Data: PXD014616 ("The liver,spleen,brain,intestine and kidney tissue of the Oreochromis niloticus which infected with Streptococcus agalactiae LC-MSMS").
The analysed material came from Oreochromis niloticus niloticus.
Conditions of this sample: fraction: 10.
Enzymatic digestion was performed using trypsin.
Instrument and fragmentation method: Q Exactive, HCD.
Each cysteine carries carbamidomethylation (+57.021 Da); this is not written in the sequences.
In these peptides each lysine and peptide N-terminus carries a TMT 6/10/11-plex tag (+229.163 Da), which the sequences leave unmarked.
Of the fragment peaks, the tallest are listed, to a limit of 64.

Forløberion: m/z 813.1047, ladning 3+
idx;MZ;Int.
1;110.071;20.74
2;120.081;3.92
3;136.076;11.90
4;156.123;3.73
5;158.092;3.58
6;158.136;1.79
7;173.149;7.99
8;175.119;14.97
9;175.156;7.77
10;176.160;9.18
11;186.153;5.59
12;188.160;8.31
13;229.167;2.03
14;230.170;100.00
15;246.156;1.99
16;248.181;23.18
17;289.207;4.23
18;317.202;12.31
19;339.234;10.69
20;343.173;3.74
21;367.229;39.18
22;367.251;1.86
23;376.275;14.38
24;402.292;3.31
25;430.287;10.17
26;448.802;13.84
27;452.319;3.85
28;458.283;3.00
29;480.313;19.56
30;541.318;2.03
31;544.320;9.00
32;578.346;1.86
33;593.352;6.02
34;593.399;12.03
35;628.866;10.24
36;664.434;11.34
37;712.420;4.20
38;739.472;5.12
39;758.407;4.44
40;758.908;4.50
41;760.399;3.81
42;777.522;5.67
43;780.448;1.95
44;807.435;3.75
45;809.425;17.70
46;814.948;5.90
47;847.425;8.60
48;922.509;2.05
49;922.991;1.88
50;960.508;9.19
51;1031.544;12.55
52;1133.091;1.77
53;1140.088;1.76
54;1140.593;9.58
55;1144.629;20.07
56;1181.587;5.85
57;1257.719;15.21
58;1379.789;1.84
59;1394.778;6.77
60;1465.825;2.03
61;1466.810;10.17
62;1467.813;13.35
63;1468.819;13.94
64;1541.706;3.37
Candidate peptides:
- SLYTDISGDTSGDYKK (very high, 99%)
Precursor mass error: -2.9 ppm; Intensity explained: 39%; Backbone bonds with an ion: 9 of 15; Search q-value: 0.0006; Source protein: Annexin (ANXA11, A0A669B9A7); Protein positions: 436-451; Organism: Oreochromis niloticus; Stretches of unproven order: T4-D5, S7-D9, S11-D13, Y14-K15
Ions assigned: imm(Y) (136.076), cleaved tag (230.170), a1 (289.207), b1 (317.202), y1 (376.275), a2 (402.292), b2 (430.287), y3++ (448.802), y6++ (578.346), b3 (593.352), y7++ (628.866), y10++ (758.407), y10++ M+1 (758.908), precursor-NH3+++ (807.435), b5 (809.425), y11++ (814.948), b6 (922.509), y13++ (922.991), b9 (1181.587), b13 (1541.706)
Probably co-isolated: HLLALSSELANAR/2 at m/z 812.47, with y1 (175.119), y2 (246.156), b2 (480.313), y5 (544.320), b3 (593.399), b4 (664.434), y7 (760.399), b5 (777.522), y8 (847.425), y9 (960.508), y10 (1031.544), y11 (1144.629), y12 (1257.719)